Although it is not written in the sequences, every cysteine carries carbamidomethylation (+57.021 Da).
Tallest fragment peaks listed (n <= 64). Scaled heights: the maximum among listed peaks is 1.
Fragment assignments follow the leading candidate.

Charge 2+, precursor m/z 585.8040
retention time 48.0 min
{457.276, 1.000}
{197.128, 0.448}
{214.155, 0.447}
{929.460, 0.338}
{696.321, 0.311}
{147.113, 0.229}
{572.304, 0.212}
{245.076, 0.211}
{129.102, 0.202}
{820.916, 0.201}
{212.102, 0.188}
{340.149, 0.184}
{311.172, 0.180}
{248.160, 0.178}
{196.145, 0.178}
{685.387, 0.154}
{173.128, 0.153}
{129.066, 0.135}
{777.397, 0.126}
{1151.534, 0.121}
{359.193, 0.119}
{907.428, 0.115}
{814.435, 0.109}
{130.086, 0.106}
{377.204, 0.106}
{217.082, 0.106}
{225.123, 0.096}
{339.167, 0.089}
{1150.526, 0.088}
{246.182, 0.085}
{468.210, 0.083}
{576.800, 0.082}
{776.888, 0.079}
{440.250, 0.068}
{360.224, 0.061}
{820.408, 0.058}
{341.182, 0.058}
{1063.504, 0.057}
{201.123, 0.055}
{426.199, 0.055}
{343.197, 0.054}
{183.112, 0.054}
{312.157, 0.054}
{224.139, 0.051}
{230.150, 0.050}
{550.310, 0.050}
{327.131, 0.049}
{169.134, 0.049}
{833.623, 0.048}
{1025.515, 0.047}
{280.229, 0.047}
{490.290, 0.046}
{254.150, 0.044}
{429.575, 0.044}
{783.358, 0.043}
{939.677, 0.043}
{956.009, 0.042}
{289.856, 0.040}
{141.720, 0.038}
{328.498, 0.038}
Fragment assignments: y1-18 129.102, y1-17 130.086, y1 147.113, int. PN 212.102, a2 214.155, int. DE-28 217.082, b2-18 224.139, b2-17 225.123, int. DE 245.076, y2 246.182, int. PNV 311.172, int. DPN 327.131, b3-18 339.167, b3-17 340.149, y6^2+ 343.197, y3 360.224, int. DPNV 426.199, y4-17 440.250, y4 457.276, b4-18 468.210, y5 572.304, parent-18^2+ 576.800, y6 685.387, b6-18 696.321, y7 814.435, y8 929.460, y9-17 1025.515
Ranking:
  QIDEIDPNVK: confident
Calculated mass: 1169.5928 Da | Species: Trichoplusia ni | Residues whose order the peaks leave open: Q1-I2

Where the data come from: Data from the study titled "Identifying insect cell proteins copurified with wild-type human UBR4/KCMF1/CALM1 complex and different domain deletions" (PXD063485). Biological source: Trichoplusia ni. Conditions of this sample: strain: High Five cells; material: purified recombinant human UBR4/KCMF1/CALM1 complex with copurified insect proteins; extract: HisTrap affinity and size-exclusion purification. Digestion of the proteins employed trypsin. The measurements used Orbitrap Exploris 480 as the mass spectrometer and HCD for fragmentation.